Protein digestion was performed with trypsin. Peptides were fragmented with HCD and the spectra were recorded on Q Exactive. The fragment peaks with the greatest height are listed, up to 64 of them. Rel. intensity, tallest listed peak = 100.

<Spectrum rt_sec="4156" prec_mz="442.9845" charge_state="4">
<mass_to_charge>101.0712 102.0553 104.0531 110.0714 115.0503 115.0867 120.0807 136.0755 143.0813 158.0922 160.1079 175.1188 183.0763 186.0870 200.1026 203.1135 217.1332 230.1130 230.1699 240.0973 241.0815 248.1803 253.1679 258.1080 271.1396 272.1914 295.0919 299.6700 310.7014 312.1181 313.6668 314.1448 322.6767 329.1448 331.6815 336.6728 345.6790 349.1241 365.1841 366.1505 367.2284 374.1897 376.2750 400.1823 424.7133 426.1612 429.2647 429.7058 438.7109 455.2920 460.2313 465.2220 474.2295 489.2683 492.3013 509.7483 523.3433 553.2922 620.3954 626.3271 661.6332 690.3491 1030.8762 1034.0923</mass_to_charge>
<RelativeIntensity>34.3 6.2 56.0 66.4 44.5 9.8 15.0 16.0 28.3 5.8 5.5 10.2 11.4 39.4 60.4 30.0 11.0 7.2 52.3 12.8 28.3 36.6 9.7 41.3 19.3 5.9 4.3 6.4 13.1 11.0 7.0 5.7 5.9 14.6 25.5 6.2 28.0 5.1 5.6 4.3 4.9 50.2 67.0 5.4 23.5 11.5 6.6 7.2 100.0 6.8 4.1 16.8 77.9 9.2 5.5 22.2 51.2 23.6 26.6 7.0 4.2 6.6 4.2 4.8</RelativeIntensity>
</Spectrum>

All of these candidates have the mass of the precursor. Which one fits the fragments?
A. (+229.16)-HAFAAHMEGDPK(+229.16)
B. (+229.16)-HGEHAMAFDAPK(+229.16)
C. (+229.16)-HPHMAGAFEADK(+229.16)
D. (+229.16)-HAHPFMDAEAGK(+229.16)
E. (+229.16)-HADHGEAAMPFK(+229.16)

Which one? E, (+229.16)-HADHGEAAMPFK(+229.16). Tally of matched b and y ions: 3 for A, 6 for B, 3 for C, 3 for D and 13 for E.

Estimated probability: 99%
Marked peaks:
376.2750 → y1
523.3433 → y2
620.3954 → y3
310.7014 → y3²⁺
367.2284 → b1
553.2922 → b3
690.3491 → b4
345.6790 → b4²⁺
374.1897 → b5²⁺
438.7109 → b6²⁺
474.2295 → b7²⁺
509.7483 → b8²⁺
465.2220 → b11³⁺
336.6728 → b4-H2O²⁺
365.1841 → b5-H2O²⁺
429.7058 → b6-H2O²⁺
115.0867 → internal-AA-CO
143.0813 → internal-AA
240.0973 → internal-GEA-H2O
258.1080 → internal-GEA
329.1448 → internal-GEAA
102.0553 → E immonium
104.0531 → M immonium
110.0714 → H immonium
120.0807 → F immonium
230.1699 → tag ion